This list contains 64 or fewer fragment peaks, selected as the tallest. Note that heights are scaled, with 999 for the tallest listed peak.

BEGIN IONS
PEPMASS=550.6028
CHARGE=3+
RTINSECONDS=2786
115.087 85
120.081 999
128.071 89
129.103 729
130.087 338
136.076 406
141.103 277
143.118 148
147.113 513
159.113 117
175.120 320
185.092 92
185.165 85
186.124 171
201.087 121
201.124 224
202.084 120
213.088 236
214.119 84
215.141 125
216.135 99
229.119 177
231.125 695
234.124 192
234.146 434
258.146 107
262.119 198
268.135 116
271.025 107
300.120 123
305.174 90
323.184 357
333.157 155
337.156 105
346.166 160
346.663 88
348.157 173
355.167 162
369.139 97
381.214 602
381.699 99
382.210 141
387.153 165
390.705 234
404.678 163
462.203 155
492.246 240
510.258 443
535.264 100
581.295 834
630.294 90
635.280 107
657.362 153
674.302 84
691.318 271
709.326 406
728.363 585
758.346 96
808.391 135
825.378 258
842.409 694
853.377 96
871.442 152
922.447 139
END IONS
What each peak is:
| m/z | ion |
|---|---|
| 147.113 | y1 |
| 234.146 | y2 |
| 381.214 | y3 |
| 510.258 | y4 |
| 581.295 | y5 |
| 728.363 | y6 |
| 842.409 | y7 |
| 186.124 | b1 |
| 323.184 | b2 |
| 535.264 | b4 |
| 268.135 | b4²⁺ |
| 709.326 | b6 |
| 355.167 | b6²⁺ |
| 808.391 | b7 |
| 922.447 | b8 |
| 129.103 | y1-H2O |
| 130.087 | y1-NH3 |
| 216.135 | y2-H2O |
| 492.246 | y4-H2O |
| 825.378 | y7-NH3 |
| 305.174 | b2-H2O |
| 691.318 | b6-H2O |
| 346.166 | b6-H2O²⁺ |
| 185.092 | PD-CO internal |
| 201.087 | AE internal |
| 213.088 | PD internal |
| 214.119 | VN internal |
| 234.124 | NF-CO internal |
| 262.119 | NF internal |
| 300.120 | PDS internal |
| 333.157 | NFA internal |
| 348.157 | FAE internal |
| 387.153 | PDSS internal |
| 462.203 | NFAE internal |
| 120.081 | immonium F |
Top hit: [+57.0215]-KHPDSSVNFAEFSK (probable)
Modified residues: carbamidomethylation on the N-terminus
Matched intensity: 69%
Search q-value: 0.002
Species: Homo sapiens
Precursor neutral mass: 1648.787 Da
Stretches of unproven order: P3-D4

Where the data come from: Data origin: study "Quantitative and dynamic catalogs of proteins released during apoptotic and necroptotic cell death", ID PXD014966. Source organism: Homo sapiens. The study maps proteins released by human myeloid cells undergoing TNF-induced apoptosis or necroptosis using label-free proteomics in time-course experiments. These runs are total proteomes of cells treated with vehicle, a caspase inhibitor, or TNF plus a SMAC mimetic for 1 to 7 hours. Recorded for this sample: time: 7 h; method: label-free. The enzyme used for digestion was trypsin. Precursors were fragmented using HCD.